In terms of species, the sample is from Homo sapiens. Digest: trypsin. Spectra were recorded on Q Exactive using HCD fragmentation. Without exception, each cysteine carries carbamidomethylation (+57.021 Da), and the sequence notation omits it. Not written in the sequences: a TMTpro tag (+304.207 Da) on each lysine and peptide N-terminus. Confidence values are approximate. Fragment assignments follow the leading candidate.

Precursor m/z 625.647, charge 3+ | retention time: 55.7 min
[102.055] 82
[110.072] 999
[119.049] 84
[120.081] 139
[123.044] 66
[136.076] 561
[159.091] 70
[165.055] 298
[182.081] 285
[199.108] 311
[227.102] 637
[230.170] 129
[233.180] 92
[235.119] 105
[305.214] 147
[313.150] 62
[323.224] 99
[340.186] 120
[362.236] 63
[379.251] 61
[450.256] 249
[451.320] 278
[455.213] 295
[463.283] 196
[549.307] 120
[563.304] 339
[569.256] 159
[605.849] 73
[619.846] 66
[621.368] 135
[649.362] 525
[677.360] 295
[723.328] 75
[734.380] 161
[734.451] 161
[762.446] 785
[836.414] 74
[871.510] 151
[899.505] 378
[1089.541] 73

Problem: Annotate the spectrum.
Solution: y1 +Y at 182.081, b1 +G at 362.236, b2 +T at 463.283, b3 +W at 649.362, b4 +I at 762.446, b5 +H at 899.505, b5^2+ at 450.256, b7^2+ +PE at 563.304, b8^2+ +I at 619.846, b9^2+ +D at 677.360, b10^2+ +N at 734.380, a3 at 621.368, a4 at 734.451, a5 at 871.510, int PE-28 at 199.108, int PE at 227.102, int HP at 235.119, int PEI at 340.186, int PEID at 455.213, int PEIDN at 569.256, imm E at 102.055, imm H at 110.072, imm Y at 136.076, imm W at 159.091, intact tag at 305.214

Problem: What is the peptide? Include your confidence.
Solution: GTWIHPEIDNPEY
Conf.: secure, 99%
Alternatives: none

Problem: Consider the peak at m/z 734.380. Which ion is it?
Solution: m/z 734.380 represents b10^2+, namely the first 10 residues (GTWIHPEIDN), charge 2+.

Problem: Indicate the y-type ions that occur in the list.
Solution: y1.

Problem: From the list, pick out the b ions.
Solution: b1, b2, b3, b4, b5, b7, b8, b9 and b10.

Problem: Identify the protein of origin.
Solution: Calreticulin (CALR, P27797), residues 287 to 299.